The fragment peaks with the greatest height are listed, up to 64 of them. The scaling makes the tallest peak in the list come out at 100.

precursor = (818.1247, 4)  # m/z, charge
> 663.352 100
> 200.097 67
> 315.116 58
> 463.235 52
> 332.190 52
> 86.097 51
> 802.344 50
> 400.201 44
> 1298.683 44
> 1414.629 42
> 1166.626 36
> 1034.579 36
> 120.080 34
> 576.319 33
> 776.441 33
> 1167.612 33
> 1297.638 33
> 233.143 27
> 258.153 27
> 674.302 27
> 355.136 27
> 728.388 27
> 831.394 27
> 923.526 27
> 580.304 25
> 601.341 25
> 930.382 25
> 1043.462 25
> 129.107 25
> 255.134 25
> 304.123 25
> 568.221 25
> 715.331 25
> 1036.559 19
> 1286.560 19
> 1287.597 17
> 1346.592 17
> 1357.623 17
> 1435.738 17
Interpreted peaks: 332.190: y3; 463.235: y4; 576.319: y5; 663.352: y6; 776.441: y7; 1297.638: y11; 715.331: b6; 1286.560: b11; 1414.629: b13; 930.382: b17^2; 1043.462: b19-18^2; 315.116: int PC[Carbamidomethyl]G; 86.097: L/I immonium; 120.080: F immonium
Proposed sequence: AQVC[Carbamidomethyl]QQAEHSFAGMPC[Carbamidomethyl]GIMDQFISLMGQK
ID confidence: 0.90
Modifications: carbamidomethylation on C4 and carbamidomethylation on C16
Elemental formula: C138H217N39O43S5
Theoretical neutral mass: 3268.4596 Da
Backbone bonds with an ion: 10 of 28
Protein match: Galactokinase (GALK1, P51570)
Position in protein: 167-195
Taxon: Homo sapiens

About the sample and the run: Sample from Homo sapiens. Experimental condition: material: induced pluripotent stem cells; strain: 32R1-P32. The proteins had been digested by trypsin. Analysis was carried out on TripleTOF 5600.